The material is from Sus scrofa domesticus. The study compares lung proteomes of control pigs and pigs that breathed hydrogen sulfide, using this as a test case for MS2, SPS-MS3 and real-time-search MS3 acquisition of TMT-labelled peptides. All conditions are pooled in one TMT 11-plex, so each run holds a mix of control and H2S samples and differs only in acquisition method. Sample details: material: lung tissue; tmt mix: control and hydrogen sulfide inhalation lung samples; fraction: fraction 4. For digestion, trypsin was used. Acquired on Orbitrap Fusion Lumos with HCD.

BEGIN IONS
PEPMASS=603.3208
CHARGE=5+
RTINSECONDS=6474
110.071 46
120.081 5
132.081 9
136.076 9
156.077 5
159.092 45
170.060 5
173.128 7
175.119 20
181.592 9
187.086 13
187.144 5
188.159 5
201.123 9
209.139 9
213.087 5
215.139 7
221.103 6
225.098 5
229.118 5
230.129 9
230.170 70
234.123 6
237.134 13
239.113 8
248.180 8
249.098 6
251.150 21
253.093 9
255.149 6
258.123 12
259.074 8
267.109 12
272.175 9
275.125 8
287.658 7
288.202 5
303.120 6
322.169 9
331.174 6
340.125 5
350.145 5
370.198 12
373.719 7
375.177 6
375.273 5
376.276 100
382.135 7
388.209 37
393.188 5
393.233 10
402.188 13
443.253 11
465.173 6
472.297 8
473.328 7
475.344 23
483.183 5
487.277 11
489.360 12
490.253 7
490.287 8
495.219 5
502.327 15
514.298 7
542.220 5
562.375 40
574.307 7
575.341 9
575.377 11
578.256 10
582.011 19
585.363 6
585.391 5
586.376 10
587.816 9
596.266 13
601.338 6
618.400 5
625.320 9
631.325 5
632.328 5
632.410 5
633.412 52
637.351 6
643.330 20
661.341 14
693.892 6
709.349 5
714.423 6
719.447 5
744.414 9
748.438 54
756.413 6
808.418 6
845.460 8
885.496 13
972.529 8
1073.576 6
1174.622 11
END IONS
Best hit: LHHVSSLAWLDEHTLVTTSHDASVK(tmt)
How sure: high, 99%
Mods: a TMT 6/10/11-plex tag on K25; Error: +0.3 ppm; Share of listed intensity explained: 67%; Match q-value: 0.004; Precursor neutral mass: 3011.568 Da; Stretches of unproven order: L1-H2, L7-A8, W9-H13
Fragment ions:
- 376.28: y1
- 230.17: whole tag
- 748.44: y5
- 633.41: y4
- 110.07: imm(H)
- 159.09: imm(W)
- 562.38: y3
- 388.21: b3
- 475.34: y2
- 251.15: b2
- 643.33: b6-H2O
- 661.34: b6
- 237.13: internal HV
- 885.50: y6
- 267.11: internal EH
- 370.20: b3-H2O
- 258.12: internal AW
- 443.25: y6++
- 487.28: b4
- 1174.62: y9
- 587.82: y9++
- 209.14: internal HV-CO
- 253.09: internal HD
- 322.17: b6-H2O++
- 744.41: y12++
- 201.12: internal SL
- 230.13: internal AW-CO
- 972.53: y7
- 275.13: internal HH
- 845.46: b8
- 239.11: internal HT
- 287.66: b5++
- 215.14: internal TL
- 173.13: internal SL-CO
- 574.31: b5
- 382.14: internal DEH
- 221.10: internal HT-H2O
- 331.17: b6++
- 1073.58: y8
- 693.89: y11++
- 249.10: internal EH-H2O
- 637.35: y10++
- 756.41: b7-H2O
- 225.10: internal SH
- 340.13: internal SHD
- 483.18: internal DEHT
- 495.22: internal LDEH
- 187.14: internal TL-CO
- 229.12: internal LD